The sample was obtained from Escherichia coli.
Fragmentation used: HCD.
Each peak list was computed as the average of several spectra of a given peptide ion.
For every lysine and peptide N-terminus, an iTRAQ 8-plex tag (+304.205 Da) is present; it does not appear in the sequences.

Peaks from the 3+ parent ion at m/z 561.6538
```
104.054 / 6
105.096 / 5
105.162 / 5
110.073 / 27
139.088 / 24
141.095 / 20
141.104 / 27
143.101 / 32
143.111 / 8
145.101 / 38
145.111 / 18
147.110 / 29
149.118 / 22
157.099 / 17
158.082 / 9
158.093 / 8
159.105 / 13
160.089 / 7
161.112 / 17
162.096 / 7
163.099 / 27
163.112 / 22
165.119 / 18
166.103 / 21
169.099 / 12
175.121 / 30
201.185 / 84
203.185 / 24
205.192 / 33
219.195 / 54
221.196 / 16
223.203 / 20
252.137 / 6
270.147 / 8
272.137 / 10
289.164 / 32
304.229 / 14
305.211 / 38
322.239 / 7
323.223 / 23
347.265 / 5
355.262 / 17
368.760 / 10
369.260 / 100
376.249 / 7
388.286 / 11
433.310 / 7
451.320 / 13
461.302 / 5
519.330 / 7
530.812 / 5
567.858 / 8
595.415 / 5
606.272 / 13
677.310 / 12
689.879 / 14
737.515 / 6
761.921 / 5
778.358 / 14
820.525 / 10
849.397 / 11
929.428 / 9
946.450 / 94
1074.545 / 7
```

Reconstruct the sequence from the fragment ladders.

Precursor m/z 561.6538 at 3+ works out to 1681.940 Da neutral mass.

From a start of water plus a proton (19.018), the y ions read from the C-terminal end:
y1 175.121: +156.103 = R
y2 289.164: +114.043 = N
y 606.272: +317.108 = perhaps M + W (order unknown)
y 677.310: +71.038 = A
y 778.358: +101.048 = T
y 849.397: +71.039 = A
y 946.450: +97.053 = P
Delta (MH+ - last y): 736.50 = K(+304.21) with the terminal +304.21

From these steps alone: KPATA[gap 317.108]NR.

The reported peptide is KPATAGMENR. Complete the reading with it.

Gap 317.108 -> GME (317.105)
The whole peptide comes to 1681.939 Da, against 1681.940 measured.

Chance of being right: 0.99
Peaks accounted for:
- Imm-M, 104.054
- y1-NH3, 158.093
- y1, 175.121
- internal-PAT-H2O, 252.137
- internal-PAT, 270.147
- y2-NH3, 272.137
- y2, 289.164
- whole tag, 305.211
- b1^2, 369.260
- b6^2, 567.858
- y5, 606.272
- y6, 677.310
- b1, 737.515
- y7, 778.358
- y8, 849.397
- y9-NH3, 929.428
- y9, 946.450